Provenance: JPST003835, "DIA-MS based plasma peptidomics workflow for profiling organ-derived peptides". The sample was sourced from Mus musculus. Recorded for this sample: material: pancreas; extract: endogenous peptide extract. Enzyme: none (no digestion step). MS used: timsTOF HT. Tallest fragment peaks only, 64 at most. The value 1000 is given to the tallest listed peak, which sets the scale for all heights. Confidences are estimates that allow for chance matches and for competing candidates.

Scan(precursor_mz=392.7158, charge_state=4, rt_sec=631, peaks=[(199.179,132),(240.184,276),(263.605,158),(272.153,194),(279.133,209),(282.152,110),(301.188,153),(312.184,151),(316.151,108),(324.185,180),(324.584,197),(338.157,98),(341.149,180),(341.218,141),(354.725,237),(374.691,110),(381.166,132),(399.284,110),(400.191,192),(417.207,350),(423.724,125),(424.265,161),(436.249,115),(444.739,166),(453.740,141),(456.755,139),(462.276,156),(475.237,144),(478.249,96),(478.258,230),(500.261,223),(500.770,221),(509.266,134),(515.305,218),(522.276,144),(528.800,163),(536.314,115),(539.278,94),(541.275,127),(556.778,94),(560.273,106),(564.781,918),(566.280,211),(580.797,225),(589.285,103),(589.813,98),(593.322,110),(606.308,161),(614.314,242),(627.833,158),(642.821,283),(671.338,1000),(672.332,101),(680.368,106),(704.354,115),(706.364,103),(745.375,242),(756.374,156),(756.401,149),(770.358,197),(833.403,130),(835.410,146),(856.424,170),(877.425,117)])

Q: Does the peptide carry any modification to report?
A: No, none to report.

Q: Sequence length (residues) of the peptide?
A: The peptide is 14 residues long.

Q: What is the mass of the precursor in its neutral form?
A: By the relation M = (m/z − 1.00728) × 4, M is 1566.834 Da.

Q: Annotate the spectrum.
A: y2 (279.133) | y4 (522.276) | y6 (756.374) | y8++ (500.261) | y9++ (564.781) | y10++ (614.314) | y11++ (642.821) | y12++ (671.338) | b4 (341.218) | a2 (199.179) | int(VES) (316.151) | int(SRPH) (478.249)

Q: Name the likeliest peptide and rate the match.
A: IIGGVESRPHSRPY - almost certain